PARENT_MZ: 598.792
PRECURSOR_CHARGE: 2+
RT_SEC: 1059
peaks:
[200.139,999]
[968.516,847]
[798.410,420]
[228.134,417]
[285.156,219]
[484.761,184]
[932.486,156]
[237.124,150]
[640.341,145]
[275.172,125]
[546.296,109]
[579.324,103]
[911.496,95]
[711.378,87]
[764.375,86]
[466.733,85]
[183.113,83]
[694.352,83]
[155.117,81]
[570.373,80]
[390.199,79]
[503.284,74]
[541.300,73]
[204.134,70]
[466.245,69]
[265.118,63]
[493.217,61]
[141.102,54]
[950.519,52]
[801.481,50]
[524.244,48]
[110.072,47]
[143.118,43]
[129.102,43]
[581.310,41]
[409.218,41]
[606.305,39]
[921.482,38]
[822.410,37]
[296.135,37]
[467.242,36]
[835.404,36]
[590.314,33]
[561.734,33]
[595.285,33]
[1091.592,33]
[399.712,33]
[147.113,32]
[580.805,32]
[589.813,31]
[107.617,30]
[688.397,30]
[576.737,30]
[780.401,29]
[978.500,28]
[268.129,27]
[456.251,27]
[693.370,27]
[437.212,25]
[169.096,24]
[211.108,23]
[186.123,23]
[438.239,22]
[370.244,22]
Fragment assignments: 493.22 y4, 606.31 y5, 764.38 y7, 835.40 y8, 466.73 y9++, 265.12 b2, 237.12 a2
Suggested sequence: YTPASALGSC(+71.04)R (35%); or something else (65%)
Neutral mass: 1195.569 Da

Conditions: The material is from Akkermansia muciniphila ATCC BAA-835. Sample details: strain: MucT (ATCC BAA-835); material: cells; medium: basal medium; treatment: vehicle control; time: 12 h. For digestion, trypsin was used. Which instrument and fragmentation? Orbitrap Exploris 480 and HCD.